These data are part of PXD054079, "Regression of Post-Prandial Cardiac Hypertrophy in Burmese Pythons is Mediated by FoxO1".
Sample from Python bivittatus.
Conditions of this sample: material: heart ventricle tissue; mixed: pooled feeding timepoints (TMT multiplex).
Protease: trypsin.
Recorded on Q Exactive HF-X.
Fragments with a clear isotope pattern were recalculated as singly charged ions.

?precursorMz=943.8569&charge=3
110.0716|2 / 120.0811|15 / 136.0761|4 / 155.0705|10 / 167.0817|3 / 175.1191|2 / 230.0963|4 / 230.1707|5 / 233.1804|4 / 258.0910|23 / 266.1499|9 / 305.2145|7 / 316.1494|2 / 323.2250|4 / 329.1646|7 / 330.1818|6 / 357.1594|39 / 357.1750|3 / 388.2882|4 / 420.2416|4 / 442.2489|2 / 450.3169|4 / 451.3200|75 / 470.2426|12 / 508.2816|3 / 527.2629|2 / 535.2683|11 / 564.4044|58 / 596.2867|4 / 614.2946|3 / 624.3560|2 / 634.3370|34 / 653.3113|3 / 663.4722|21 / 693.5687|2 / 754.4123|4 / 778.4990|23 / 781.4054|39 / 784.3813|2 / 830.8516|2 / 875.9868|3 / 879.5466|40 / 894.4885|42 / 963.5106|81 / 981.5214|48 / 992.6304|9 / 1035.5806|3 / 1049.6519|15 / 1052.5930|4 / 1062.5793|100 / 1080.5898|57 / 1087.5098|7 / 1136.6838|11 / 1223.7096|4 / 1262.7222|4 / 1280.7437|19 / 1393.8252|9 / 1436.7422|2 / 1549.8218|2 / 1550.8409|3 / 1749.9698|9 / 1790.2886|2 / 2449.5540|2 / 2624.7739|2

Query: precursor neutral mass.
Evaluating 3 × (m/z − 1.00728) gives 2828.549 Da.

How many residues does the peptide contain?
The peptide is 21 residues long.

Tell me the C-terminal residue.
Lysine (K)

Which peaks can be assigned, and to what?
451.32	y1
564.40	y2
663.47	y3
778.50	y4
879.55	y5
992.63	y6
1049.65	y7
1136.68	y8
1223.71	y9
1280.74	y10
1393.83	y11
1749.97	y14
420.24	b1
535.27	b2
634.34	b3
781.41	b4
894.49	b5
981.52	b6
1080.59	b7
1436.74	b10
1549.82	b11
1262.72	y10-H2O
963.51	b6-H2O
1062.58	b7-H2O
1052.59	a7
230.10	internal-PC(+57.02)-CO
258.09	internal-PC(+57.02)
316.15	internal-TDV
357.16	internal-VPC(+57.02)
470.24	internal-PC(+57.02)VL
527.26	internal-PC(+57.02)VLG
614.29	internal-PC(+57.02)VLGS
120.08	immonium F
305.21	whole tag
1550.84	b11 M+1

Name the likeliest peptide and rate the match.
(+304.21)-DDVFLSVPC(+57.02)VLGSSGITDVIK(+304.21)
Est. probability: 99%

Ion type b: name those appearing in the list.
b1, b2, b3, b4, b5, b6, b7, b10 and b11.